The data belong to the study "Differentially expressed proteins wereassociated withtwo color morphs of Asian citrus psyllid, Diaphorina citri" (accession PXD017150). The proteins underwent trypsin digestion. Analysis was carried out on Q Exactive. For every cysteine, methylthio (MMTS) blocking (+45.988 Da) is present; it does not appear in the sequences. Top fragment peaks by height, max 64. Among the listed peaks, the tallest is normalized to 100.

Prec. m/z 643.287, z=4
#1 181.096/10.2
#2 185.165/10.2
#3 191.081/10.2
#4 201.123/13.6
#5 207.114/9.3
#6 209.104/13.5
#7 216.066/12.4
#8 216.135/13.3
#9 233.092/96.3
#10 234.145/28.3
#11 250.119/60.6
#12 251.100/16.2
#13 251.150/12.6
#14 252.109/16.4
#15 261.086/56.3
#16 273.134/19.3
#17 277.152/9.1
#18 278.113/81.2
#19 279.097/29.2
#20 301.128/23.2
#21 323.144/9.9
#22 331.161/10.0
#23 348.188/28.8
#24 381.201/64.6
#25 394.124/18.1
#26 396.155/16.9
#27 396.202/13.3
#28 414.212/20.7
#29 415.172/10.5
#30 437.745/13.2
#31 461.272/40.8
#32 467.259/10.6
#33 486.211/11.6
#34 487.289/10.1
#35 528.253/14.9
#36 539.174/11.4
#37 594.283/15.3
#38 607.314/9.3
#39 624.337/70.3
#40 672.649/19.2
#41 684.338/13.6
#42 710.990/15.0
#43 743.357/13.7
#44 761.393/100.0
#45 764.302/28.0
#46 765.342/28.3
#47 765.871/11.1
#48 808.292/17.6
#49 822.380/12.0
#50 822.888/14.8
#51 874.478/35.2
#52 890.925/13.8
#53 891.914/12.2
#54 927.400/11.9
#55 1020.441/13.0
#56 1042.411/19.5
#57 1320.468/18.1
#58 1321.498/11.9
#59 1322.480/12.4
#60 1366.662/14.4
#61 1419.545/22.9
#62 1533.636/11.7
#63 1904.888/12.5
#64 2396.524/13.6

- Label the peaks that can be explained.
  234.145 is y2 | 348.188 is y3 | 461.272 is y4 | 624.337 is y5 | 761.393 is y6 | 381.201 is y6(2+) | 874.478 is y7 | 437.745 is y7(2+) | 1366.662 is y11 | 890.925 is y14(2+) | 594.283 is y14(3+) | 278.113 is b2 | 216.135 is y2-18 | 331.161 is y3-17 | 607.314 is y5-17 | 261.086 is b2-17 | 539.174 is b4-17 | 250.119 is a2 | 209.104 is AH internal | 251.150 is IH internal | 252.109 is HN internal | 273.134 is HY-28 internal | 277.152 is YL internal | 279.097 is YD internal | 301.128 is HY internal | 323.144 is AHN internal | 394.124 is YDD internal | 414.212 is IHY internal | 415.172 is HNY internal | 486.211 is YAHN internal | 528.253 is HYLN internal

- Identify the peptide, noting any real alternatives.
  YNYDYAHNYYDDVIHYLNSK (firm)

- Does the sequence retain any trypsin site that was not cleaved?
  No.